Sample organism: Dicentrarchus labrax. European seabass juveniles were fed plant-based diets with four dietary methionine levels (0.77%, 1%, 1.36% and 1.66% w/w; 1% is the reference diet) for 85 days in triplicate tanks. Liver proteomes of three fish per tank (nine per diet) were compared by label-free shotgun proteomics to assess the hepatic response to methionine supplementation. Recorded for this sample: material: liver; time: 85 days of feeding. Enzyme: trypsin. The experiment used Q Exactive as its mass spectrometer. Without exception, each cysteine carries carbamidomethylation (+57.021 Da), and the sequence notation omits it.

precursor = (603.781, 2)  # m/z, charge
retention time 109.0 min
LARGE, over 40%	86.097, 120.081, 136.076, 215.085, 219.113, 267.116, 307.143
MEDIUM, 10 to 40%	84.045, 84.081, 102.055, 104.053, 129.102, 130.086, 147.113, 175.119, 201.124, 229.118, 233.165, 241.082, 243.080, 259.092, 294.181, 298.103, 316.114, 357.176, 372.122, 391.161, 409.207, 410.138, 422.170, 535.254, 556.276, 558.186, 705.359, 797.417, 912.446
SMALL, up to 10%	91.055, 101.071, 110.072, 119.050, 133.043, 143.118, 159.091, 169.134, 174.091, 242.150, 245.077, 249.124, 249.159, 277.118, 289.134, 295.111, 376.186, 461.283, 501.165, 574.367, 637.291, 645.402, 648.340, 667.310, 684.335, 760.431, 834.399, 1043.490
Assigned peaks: y1 +K 147.113, y2 +F 294.181, y3 +D 409.207, y4 +F 556.276, y5 +Q 684.335, y6 +I 797.417, y7 +D 912.446, y8 +M 1043.490, b2 +YM 295.111, b3 +D 410.138, y1-H2O 129.102, y1-NH3 130.086, y5-NH3 667.310, a2 267.116, internal DI-CO 201.124, internal DI 229.118, internal IQ 242.150, internal DIQ 357.176, internal QFD 391.161, imm Q-NH3 84.045, imm K-NH3 84.081, imm L/I 86.097, imm Q 101.071, imm M 104.053, imm F 120.081, imm Y 136.076
Sequence: YMDIQFDFK
Confidence: 0.99
Modifications: none | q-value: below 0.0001 | Taxon: Dicentrarchus labrax | Residues the ladder does not order: none